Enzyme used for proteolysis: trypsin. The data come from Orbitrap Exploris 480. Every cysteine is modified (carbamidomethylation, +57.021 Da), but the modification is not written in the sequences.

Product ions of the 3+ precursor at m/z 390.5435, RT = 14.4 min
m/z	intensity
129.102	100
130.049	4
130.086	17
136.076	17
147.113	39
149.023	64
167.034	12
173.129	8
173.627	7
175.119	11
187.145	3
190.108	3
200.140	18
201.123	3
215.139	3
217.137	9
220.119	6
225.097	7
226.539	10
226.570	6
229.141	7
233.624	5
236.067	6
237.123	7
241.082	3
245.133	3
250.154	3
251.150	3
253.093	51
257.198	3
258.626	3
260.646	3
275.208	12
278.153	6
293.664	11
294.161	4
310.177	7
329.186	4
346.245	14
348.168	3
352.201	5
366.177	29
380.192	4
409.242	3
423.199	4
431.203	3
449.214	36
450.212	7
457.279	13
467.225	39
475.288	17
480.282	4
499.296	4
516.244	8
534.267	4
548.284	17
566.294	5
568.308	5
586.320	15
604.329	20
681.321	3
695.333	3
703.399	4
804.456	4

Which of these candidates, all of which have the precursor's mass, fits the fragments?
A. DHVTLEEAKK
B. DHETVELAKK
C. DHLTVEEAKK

Candidate C. b and y ions matched in the spectrum: 10 for A, 5 for B and 15 for C.

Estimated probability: 99%
Annotated peaks: y(1)-18 129.102 | y(1)-17 130.086 | y(1) 147.113 | internal TV-28 173.129 | y(3)(2+) 173.627 | internal LT-28 187.145 | internal AK 200.140 | internal TV 201.123 | internal LT 215.139 | a(2) 225.097 | y(4)-18(2+) 229.141 | internal HL 251.150 | b(2) 253.093 | y(2)-18 257.198 | y(2) 275.208 | y(5)-18(2+) 293.664 | y(3) 346.245 | b(6)(2+) 348.168 | y(6)(2+) 352.201 | b(3) 366.177 | b(4)-18 449.214 | y(4)-18 457.279 | b(4) 467.225 | y(4) 475.288 | b(5)-18 548.284 | b(5) 566.294 | y(5)-18 586.320 | y(5) 604.329 | b(6) 695.333 | y(6) 703.399 | y(7) 804.456